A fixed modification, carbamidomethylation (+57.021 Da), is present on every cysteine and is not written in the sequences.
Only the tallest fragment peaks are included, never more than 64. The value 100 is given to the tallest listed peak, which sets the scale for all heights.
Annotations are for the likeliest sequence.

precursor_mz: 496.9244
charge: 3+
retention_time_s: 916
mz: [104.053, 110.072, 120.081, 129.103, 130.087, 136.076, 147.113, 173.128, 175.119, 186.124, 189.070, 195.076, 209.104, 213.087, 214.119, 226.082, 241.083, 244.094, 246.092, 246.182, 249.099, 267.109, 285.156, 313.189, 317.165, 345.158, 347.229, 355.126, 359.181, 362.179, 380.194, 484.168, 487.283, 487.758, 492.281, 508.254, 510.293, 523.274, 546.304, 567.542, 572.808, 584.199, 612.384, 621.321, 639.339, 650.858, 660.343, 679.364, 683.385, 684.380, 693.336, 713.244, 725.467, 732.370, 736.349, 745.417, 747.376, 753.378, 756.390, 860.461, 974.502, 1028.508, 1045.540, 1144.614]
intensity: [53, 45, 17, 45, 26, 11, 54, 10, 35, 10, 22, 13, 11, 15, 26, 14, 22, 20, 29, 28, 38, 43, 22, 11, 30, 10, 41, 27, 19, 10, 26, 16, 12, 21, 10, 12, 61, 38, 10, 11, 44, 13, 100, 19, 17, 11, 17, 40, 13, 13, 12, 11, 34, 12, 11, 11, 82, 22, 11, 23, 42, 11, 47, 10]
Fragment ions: 747.376 -> y6 | 104.053 -> Imm-M | 1045.540 -> y9 | 572.808 -> y10^2 | 974.502 -> y8 | 679.364 -> y13^2 | 523.274 -> y9^2 | 175.119 -> y1 | 317.165 -> a4 | 246.092 -> b3 | 214.119 -> int(GGV) | 860.461 -> y7 | 285.156 -> int(VAN) | 189.070 -> b2 | 487.758 -> y8^2 | 660.343 -> y5 | 1028.508 -> y9-17 | 313.189 -> int(GGVV) | 650.858 -> y12^2 | 546.304 -> y4 | 345.158 -> b4 | 1144.614 -> y10
Candidate: MGGVVANISNQKDR
Chance of being right: 99%
Could also be: -
Modified residues: none
Elemental formula: C60H105N21O21S
Calculated monoisotopic mass: 1487.7515 Da
Error: -0.1 ppm
Intensity explained: 40%
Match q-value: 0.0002
Protein match: Outer membrane lipoprotein Slp, putative (VC_1987, Q9KQL1)
Protein positions: 72-85
Organism: Vibrio cholerae
Precursor neutral mass: 1487.751 Da

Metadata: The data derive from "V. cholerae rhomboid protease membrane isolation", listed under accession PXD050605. The analysed material came from Vibrio cholerae O1 biovar El Tor str. N16961. Cells lysed by French Press, membranes pelleted by ultracentrifugation, SDS-PAGE gel cut into 10 bands, in-gel trypsin digestion, nanoLC-MS/MS on Orbitrap Fusion Lumos, data-dependent acquisition. The protein sample was treated with trypsin for digestion. The measurements were made on Orbitrap Fusion Lumos.